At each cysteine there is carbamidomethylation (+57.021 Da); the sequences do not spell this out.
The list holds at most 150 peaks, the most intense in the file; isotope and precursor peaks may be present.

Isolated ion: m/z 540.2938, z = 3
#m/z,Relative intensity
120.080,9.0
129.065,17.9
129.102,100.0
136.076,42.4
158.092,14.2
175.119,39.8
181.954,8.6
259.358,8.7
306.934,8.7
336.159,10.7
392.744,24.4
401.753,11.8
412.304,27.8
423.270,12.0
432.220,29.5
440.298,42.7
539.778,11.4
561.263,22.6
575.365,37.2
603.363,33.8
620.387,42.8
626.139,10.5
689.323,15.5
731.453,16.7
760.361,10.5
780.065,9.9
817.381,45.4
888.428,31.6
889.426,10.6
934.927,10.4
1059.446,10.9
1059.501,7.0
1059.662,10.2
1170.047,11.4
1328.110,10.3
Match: RLAVYKAGAQEGAER 99%
Chemical formula: C69H115N23O22
Precursor error: +0.5 ppm
Share of listed intensity explained: 65%
Backbone bonds with an ion: 9 of 14
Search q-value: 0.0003
Measured neutral mass: 1617.860 Da
Peak annotations: 175.119 [y1] | 432.220 [y4] | 561.263 [y5] | 689.323 [y6] | 760.361 [y7] | 817.381 [y8] | 888.428 [y9] | 440.298 [b4] | 603.363 [b5] | 731.453 [b6] | 401.753 [b7^2] | 158.092 [y1-NH3] | 336.159 [y6-H2O^2] | 423.270 [b4-NH3] | 392.744 [b7-H2O^2] | 412.304 [a4] | 575.365 [a5] | 129.065 [internal-AG] | 136.076 [immonium Y] | 889.426 [y9 M+1]

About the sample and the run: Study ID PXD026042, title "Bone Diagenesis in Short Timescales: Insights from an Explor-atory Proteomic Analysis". Biological source: Rattus rattus. The sample: material: limb bone; extract: acid-insoluble guanidine hydrochloride extract. Digestion of the proteins employed trypsin. Spectra were acquired on Q Exactive HF.